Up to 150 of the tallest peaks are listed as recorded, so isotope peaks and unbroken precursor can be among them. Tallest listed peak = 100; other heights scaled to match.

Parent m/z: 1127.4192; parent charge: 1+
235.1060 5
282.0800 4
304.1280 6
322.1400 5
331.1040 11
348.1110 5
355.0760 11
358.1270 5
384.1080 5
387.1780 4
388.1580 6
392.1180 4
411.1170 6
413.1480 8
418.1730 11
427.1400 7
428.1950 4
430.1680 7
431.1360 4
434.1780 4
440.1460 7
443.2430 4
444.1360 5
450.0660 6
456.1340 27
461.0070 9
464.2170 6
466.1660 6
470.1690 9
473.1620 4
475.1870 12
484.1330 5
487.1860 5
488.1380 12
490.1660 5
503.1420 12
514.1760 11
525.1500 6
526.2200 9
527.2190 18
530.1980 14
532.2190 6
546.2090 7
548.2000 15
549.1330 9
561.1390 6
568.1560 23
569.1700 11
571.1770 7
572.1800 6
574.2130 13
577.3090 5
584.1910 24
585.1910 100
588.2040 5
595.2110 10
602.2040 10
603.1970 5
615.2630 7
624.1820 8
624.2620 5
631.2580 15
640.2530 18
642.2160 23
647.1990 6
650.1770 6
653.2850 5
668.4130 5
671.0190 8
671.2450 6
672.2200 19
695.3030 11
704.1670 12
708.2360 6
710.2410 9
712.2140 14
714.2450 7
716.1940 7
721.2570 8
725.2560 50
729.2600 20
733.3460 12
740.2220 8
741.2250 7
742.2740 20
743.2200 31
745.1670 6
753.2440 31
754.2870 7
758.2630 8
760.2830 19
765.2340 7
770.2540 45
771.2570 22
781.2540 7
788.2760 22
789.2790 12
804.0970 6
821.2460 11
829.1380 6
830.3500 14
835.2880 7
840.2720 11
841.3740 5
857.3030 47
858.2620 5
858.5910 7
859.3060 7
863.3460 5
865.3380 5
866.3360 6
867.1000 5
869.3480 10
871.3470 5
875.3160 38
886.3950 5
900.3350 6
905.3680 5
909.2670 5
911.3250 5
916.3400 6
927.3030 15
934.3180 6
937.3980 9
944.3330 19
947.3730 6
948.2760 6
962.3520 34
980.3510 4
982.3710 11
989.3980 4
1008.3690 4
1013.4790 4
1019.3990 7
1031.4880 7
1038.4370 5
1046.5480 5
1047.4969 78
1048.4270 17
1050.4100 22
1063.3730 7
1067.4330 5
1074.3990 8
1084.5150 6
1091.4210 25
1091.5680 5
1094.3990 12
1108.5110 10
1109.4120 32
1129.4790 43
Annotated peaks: 235.1060 y2-H2O; 322.1400 y3-H2O; 388.1580 int(GGWS); 418.1730 int(GWSS); 526.2200 y4; 574.2130 a6; 584.1910 b6-H2O; 585.1910 b6-NH3; 602.2040 b6; 603.1970 b6 isotope; 640.2530 y6; 754.2870 y7; 760.2830 a7; 770.2540 b7-H2O; 771.2570 b7-H2O isotope; 788.2760 b7; 789.2790 b7 isotope; 857.3030 b8-H2O; 858.2620 b8-NH3; 869.3480 y8; 875.3160 b8; 944.3330 b9-H2O; 962.3520 b9; 980.3510 y9-H2O; 1109.4120 parent-H2O
Peptide matches:
* EEDNGGWSSF, probability 99%
Modifications: none
Formula: C48H62N12O20
Calculated mass: 1126.4203 Da
Mass error: -7.5 ppm
Intensity explained: 30%
Cleavages seen: 7 of 9
Measured neutral mass: 1126.412 Da

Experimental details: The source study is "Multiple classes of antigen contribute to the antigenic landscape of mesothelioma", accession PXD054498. Biological source: Homo sapiens. Experimental condition: material: pleural effusion cells; clinical group: epithelioid malignant pleural mesothelioma; extract: HLA class I peptides (W6/32 immunoprecipitation). No protease was used to prepare these peptides. Acquisition was done on Bruker Daltonics timsTOF series.